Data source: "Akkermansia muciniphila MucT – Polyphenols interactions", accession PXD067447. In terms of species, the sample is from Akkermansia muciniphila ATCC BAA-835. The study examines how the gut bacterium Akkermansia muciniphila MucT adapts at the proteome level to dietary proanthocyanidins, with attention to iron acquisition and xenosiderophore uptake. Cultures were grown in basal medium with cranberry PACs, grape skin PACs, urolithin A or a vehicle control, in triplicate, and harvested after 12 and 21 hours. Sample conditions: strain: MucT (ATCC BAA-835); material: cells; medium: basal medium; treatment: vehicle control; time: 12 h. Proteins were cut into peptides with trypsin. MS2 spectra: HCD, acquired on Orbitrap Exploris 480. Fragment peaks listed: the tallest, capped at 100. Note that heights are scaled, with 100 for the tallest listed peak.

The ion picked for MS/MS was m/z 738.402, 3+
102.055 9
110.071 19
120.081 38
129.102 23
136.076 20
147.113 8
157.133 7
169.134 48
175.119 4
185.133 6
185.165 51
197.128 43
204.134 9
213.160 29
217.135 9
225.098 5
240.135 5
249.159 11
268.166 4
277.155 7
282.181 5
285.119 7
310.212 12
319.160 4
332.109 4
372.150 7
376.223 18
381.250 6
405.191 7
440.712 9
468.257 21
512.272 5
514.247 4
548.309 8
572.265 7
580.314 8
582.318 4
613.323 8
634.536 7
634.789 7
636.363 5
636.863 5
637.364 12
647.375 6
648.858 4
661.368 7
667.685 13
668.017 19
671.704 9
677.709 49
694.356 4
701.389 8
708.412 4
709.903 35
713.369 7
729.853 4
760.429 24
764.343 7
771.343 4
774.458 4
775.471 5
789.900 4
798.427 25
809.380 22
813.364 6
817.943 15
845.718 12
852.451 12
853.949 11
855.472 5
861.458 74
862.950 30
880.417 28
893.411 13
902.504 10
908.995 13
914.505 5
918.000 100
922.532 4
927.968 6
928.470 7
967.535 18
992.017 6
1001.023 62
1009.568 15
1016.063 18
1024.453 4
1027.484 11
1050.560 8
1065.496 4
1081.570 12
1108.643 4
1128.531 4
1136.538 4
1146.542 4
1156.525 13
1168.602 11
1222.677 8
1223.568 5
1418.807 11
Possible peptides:
* LVYLEGIEKSPEFKSMSKK 99%
Elemental formula: C101H165N23O30S
Theoretical neutral mass: 2212.1813 Da
Matched intensity: 31%
Residues whose order the peaks leave open: G6-I7, P11-E12, S15-K18
Peak annotations: imm. E 102.055, imm. F 120.081, y1-H2O 129.102, imm. Y 136.076, y1 147.113, a2 185.165, b2 213.160, b3 376.223, y5 580.314, y11++ 648.858, y17+++ 667.685, y17+++ iso1 668.017, y6 708.412, y12++ 713.369, y14++ 798.427, b15-NH3++ 852.451, y15-H2O++ 853.949, y7 855.472, y15++ 862.950, y17-H2O++ 992.017, y17++ 1001.023, y18++ 1050.560, y9 1081.570, y10 1168.602
Further peaks fit a co-eluting peptide: RPVDPEDAFEPFGWEKNNDSHSAATPSHSISHE, 5+, precursor 738.94. Ions: y2 285.119, y3 372.150, b4 468.257, y5 572.265, b6 694.356, b7 809.380, b8 880.417, y8 893.411, b9 1027.484, y10 1065.496, y11 1136.538, b10 1156.525, y12 1223.568